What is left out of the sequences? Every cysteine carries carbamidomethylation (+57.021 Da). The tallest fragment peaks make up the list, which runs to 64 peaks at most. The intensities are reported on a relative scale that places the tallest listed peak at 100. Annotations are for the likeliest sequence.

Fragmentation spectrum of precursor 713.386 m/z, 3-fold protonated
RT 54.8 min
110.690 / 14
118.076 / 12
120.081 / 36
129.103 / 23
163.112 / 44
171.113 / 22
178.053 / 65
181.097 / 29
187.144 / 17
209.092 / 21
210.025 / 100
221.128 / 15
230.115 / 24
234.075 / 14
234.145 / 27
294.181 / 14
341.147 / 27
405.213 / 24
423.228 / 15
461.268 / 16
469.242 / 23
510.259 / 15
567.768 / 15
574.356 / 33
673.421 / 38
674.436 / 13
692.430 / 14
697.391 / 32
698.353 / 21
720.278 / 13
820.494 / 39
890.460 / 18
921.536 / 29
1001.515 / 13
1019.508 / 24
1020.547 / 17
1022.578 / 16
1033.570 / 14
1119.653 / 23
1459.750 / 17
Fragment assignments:
- 820.49: y7
- 673.42: y6
- 120.08: immonium F
- 574.36: y5
- 181.10: a2
- 921.54: y8
- 234.15: y2
- 341.15: int(PNE)
- 230.12: int(TQ)
- 405.21: b4-H2O
- 1019.51: b9
- 129.10: y1-H2O
- 1119.65: y10
- 469.24: int(KPNE)
- 209.09: b2
- 890.46: b8
- 1459.75: y13
- 461.27: y4
- 1022.58: y9
- 423.23: b4
- 510.26: b9 2+
- 294.18: a3
- 1001.52: b9-H2O
Candidates, best first:
- [Gln->pyro-Glu]-QPLTQKPNEPTTFVLNLSK: very high, 99%
Molecular formula: C97H156N24O30; Neutral mass: 2137.136 Da; Residues the ladder does not order: Q1-P2, L3-T4, Q5-K6, P7-N8, N16-L17, S18-K19

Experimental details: Protease used: trypsin. Setup: Q Exactive, HCD.